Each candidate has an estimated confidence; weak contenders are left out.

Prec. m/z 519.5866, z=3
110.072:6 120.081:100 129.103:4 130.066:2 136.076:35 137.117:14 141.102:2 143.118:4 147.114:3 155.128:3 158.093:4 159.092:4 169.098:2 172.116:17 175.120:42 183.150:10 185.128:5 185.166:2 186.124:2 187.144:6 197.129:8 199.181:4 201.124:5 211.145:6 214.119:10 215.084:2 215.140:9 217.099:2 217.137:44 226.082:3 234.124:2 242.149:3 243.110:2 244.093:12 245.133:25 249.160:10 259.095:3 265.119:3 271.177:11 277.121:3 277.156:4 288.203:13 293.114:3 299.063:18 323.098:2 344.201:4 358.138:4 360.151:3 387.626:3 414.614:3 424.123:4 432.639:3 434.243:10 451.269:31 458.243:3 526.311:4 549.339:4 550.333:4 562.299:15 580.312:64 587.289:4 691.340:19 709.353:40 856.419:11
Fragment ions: 120.081 -> imm F | 580.312 -> y4 | 217.137 -> a2 | 175.120 -> y1 | 709.353 -> y5 | 136.076 -> imm Y | 451.269 -> y3 | 245.133 -> b2 | 691.340 -> y5-H2O | 562.299 -> y4-H2O | 288.203 -> y2 | 244.093 -> int(NE) | 856.419 -> y6 | 271.177 -> y2-NH3 | 249.160 -> int(YL-CO) | 214.119 -> int(VN) | 434.243 -> y3-NH3 | 277.156 -> int(YL) | 344.201 -> b3 | 358.138 -> int(NEN) | 587.289 -> b5 | 158.093 -> y1-NH3 | 277.121 -> int(FE) | 226.082 -> int(NE-H2O) | 293.114 -> int(EY) | 259.095 -> int(EE) | 458.243 -> b4 | 265.119 -> int(EY-CO) | 186.124 -> int(VN-CO)
Top candidate: MLVNENFEEYLR - near certain, 99%
Formula: C69H105N17O22S | Monoisotopic mass: 1555.7341 Da | Protein match: Retinol-binding protein 1 (RBP1, P09455) | Protein's organism: Homo sapiens | Measured neutral mass: 1555.738 Da | Residues whose order the peaks leave open: M1-L2

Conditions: Origin (species): Homo sapiens. Sample details: material: cultured colon cancer cells; method: Q Exactive LC-MS/MS. Cleaved with trypsin. Which fragmentation method? HCD.